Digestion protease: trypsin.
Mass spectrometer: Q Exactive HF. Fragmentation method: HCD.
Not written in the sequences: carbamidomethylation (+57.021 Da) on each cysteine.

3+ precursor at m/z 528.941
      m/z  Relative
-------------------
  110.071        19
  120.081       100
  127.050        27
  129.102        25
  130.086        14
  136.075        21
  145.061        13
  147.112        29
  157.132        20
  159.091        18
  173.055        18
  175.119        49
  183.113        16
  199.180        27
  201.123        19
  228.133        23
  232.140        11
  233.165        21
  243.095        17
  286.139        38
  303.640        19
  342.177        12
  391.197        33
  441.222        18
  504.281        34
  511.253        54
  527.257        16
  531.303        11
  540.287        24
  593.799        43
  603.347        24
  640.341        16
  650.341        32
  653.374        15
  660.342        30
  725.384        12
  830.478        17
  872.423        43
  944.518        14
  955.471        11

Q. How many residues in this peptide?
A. Its length is 14 residues.

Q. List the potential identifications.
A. GDILSARPDEWLGR
Conf.: 99%

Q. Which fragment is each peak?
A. 145.061 a(2); 159.091 immonium W; 173.055 b(2); 175.119 y(1); 232.140 y(2); 286.139 b(3); 531.303 y(4); 593.799 y(10)^2; 650.341 y(11)^2; 660.342 y(5); 872.423 y(7)

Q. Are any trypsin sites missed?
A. No missed sites.

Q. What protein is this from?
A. Chondroitin sulfate glucuronyltransferase (CHPF2, Q9P2E5, Homo sapiens), residues 248 to 261.

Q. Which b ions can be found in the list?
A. b2 and b3.